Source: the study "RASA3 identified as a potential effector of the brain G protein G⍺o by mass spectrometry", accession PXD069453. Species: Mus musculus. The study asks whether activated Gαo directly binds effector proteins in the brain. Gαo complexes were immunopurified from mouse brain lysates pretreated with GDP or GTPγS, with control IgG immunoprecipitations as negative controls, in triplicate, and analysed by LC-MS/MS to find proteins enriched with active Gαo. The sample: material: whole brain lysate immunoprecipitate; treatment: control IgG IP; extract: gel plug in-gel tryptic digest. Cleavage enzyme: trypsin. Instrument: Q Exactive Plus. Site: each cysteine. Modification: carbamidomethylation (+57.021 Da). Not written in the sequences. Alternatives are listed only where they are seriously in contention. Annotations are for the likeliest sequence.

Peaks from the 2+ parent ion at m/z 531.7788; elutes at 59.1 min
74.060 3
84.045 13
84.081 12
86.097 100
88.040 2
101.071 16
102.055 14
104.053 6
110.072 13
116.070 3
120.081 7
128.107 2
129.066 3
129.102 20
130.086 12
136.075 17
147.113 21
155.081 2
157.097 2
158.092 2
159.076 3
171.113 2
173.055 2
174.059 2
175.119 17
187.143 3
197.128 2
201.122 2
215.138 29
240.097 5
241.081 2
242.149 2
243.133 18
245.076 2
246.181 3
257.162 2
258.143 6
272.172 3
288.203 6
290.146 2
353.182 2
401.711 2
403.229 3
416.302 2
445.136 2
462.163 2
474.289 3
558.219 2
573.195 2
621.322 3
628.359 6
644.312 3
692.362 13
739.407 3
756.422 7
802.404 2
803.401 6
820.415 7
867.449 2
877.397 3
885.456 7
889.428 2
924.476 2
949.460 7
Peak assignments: y1 147.113, y2 246.181, y4 474.289, y5 621.322, y6 692.362, y7 820.415, y8 949.460, b2 243.133, y1-H2O 129.102, y1-NH3 130.086, y6-CH4SO 628.359, y7-CH4SO 756.422, y7-H2O 802.404, y7-NH3 803.401, y7-H2O(2+) 401.711, b3-H2O 353.182, a2 215.138, int QAM(ox)D 462.163, immonium E-H2O 84.045, immonium K-NH3 84.081, immonium L/I 86.097, immonium D 88.040, immonium Q 101.071, immonium E 102.055, immonium M 104.053
Peptide call: IEQAM(ox)DLVK - 0.99
Elemental formula: C45H79N11O16S; Monoisotopic mass: 1061.5427 Da; Mass error: +0.3 ppm; Explained intensity: 68%; Bonds covered: 7 of 8